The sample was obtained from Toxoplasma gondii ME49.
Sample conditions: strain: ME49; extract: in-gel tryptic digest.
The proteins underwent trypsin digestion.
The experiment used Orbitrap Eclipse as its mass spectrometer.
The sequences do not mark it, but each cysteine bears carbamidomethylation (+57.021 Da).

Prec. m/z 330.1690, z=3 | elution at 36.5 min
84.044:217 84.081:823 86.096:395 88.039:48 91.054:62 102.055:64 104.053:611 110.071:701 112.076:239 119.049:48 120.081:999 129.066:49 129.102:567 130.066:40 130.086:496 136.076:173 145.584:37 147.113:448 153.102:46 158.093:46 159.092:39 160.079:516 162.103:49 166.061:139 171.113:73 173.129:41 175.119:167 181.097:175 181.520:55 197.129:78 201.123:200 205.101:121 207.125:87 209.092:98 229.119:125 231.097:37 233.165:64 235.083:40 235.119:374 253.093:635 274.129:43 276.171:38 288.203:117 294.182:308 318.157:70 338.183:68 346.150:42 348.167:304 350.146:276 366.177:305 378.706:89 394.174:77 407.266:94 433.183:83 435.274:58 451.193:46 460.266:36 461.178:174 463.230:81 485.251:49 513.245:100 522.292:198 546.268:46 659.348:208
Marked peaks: {"y1 +K": 147.113, "y2 +F": 294.182, "y3 +I": 407.266, "y4 +D": 522.292, "y5 +H": 659.348, "y6^2 +P": 378.706, "b6^2": 348.167, "y1-H2O": 129.102, "y1-NH3": 130.086, "y2-H2O": 276.171, "a2": 205.101, "int DI-CO": 201.123, "int PH-CO": 207.125, "int DI": 229.119, "int PH": 235.119, "int HD": 253.093, "int PHD": 350.146, "int HDI": 366.177, "int TPHD": 451.193, "int PHDI": 463.230, "int HDIF": 513.245, "immonium K-NH3": 84.081, "immonium L/I": 86.096, "immonium D": 88.039, "immonium M": 104.053, "immonium H": 110.071, "immonium F": 120.081}
Putative peptide: MTPHDIFK
Confidence: 99%
Modified residues: none | Chemical formula: C45H69N11O12S | Monoisotopic mass: 987.4848 Da | Backbone bonds with an ion: 6 of 7 | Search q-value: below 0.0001 | From protein: Uncharacterized protein (TGME49_217510, S8G8Y2) | Species: Toxoplasma gondii